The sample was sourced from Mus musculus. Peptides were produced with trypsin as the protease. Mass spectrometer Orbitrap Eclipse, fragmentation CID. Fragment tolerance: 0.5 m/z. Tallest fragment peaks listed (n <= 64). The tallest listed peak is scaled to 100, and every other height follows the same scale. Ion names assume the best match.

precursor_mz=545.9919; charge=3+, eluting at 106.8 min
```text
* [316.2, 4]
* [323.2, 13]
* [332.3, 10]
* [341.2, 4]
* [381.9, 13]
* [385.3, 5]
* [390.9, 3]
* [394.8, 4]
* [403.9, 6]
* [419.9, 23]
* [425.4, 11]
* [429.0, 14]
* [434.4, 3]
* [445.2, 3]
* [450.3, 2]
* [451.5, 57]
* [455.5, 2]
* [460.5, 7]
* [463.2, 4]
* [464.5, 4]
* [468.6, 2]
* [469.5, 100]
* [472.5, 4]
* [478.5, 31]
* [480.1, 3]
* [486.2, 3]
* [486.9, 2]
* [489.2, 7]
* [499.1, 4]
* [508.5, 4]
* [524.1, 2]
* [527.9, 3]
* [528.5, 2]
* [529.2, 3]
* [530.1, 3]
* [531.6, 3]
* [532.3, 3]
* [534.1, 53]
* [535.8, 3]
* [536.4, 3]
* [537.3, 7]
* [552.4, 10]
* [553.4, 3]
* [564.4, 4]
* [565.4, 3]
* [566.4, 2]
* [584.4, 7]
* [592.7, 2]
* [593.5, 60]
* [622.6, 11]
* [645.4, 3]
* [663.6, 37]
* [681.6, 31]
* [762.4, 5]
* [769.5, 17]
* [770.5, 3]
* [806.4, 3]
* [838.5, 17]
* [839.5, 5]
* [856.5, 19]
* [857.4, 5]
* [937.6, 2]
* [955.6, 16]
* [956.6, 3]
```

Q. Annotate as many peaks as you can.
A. {"451.5": "y1", "552.4": "y2", "681.6": "y3", "390.9": "y4++", "564.4": "y7++", "622.6": "b3", "769.5": "b4", "856.5": "b5", "429.0": "b5++", "955.6": "b6", "478.5": "b6++", "381.9": "y4-H2O++", "425.4": "y5-H2O++", "838.5": "b5-H2O", "419.9": "b5-H2O++", "469.5": "b6-H2O++", "534.1": "b7-H2O++", "553.4": "y2 isotope", "770.5": "b4 isotope", "839.5": "b5-H2O isotope", "857.4": "b5 isotope", "956.6": "b6 isotope"}

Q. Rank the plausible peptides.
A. [+304.2071]-FGLFSVETK[+304.2071] - confident, 99%

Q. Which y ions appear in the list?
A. y1, y2, y3, y4 and y7.

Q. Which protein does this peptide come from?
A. Phosphatidylinositol 4-kinase alpha (Pi4ka, E9Q3L2), residues 1267 to 1275.